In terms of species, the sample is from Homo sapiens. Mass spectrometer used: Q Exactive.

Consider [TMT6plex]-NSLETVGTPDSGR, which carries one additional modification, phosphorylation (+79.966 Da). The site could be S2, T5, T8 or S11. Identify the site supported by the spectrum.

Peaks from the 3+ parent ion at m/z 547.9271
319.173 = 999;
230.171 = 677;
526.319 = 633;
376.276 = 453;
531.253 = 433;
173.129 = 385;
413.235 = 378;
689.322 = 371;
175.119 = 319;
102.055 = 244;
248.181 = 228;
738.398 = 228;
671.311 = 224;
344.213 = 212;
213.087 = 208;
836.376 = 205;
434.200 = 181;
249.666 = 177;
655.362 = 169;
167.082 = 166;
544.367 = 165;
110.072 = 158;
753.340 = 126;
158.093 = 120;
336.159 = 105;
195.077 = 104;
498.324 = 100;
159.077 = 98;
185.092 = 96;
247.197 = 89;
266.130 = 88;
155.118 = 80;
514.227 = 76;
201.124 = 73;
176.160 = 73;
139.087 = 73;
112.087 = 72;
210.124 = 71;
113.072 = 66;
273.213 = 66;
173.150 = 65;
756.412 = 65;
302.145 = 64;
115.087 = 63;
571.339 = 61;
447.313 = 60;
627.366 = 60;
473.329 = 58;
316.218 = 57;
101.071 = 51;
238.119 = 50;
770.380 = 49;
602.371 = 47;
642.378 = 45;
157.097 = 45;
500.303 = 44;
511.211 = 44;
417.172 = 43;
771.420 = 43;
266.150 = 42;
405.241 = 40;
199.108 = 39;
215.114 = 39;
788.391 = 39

The signal assigned to b2 at 511.211 and b4 at 753.340 is compatible with S2 and not with T5. S2 fits b2 at 511.211, y7 at 689.322 and b4 at 753.340; the alternative, T8, fails to. Ion(s) y3 at 319.173, y5 at 531.253 and y7 at 689.322: match for S2, no match for S11. The site of modification is S2; the peptide is [TMT6plex]-NS[Phospho]LETVGTPDSGR.

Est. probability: 99%
Assignments: 175.119: y1 +R, 319.173: y3 +SG, 434.200: y4 +D, 531.253: y5 +P, 266.130: y5 2+, 689.322: y7 +GT, 788.391: y8 +V, 344.213: b1 +[TMT6plex]-N, 511.211: b2 +S[Phospho], 753.340: b4 +LE, 158.093: y1-NH3, 215.114: y2-NH3, 302.145: y3-NH3, 417.172: y4-NH3, 514.227: y5-NH3, 671.311: y7-H2O, 336.159: y7-H2O 2+, 770.380: y8-H2O, 413.235: b2-H3PO4, 526.319: b3-H3PO4, 655.362: b4-H3PO4, 756.412: b5-H3PO4, 836.376: b5-H2O, 316.218: a1, 157.097: int VG, 159.077: int GT, 173.129: int TV-CO, 185.092: int PD-CO, 199.108: int TP, 201.124: int TV, 213.087: int PD, 102.055: imm(E), 112.087: imm(R-NH3), 230.171: tag ion